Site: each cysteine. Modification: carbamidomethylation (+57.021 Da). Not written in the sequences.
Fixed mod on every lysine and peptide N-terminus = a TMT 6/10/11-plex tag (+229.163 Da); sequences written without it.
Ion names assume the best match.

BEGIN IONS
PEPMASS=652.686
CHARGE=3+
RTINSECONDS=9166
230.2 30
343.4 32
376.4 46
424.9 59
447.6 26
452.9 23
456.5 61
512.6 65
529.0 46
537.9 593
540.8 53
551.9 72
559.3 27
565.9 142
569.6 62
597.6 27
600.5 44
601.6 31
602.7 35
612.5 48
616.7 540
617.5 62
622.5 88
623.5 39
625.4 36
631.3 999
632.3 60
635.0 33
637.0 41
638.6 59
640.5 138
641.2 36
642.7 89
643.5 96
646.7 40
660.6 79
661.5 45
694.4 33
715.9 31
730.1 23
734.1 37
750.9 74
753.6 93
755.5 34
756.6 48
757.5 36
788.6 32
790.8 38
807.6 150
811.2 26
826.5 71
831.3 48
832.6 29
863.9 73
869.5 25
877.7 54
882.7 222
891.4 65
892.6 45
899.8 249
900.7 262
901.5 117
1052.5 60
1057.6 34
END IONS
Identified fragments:
343.4: b1
456.5: b2
537.9: y9++
565.9: b8++
569.6: b3
622.5: b4-H2O
623.5: b4-H2O M+1
637.0: b10++
640.5: b4
694.4: y12++
730.1: b12++
753.6: b5
755.5: y6
807.6: y14++
826.5: y7
882.7: b6
Possible peptides:
1. LLIALEPEAASVYCR, carrying a sodium ion in place of a proton (+21.982 Da) at an undetermined site - probable, 90%
Protein's organism: Mus musculus
Observed mass: 1955.036 Da

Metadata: The sample was prepared from Mus musculus. Recorded for this sample: strain: Diversity Outbred; material: heart; mixed in run: 10 mice of ages 6, 12 and 18 months, both sexes. Cleavage enzyme: trypsin. Instrument = Orbitrap Fusion; fragmentation = CID. Fragment m/z values are accurate only to about 0.5.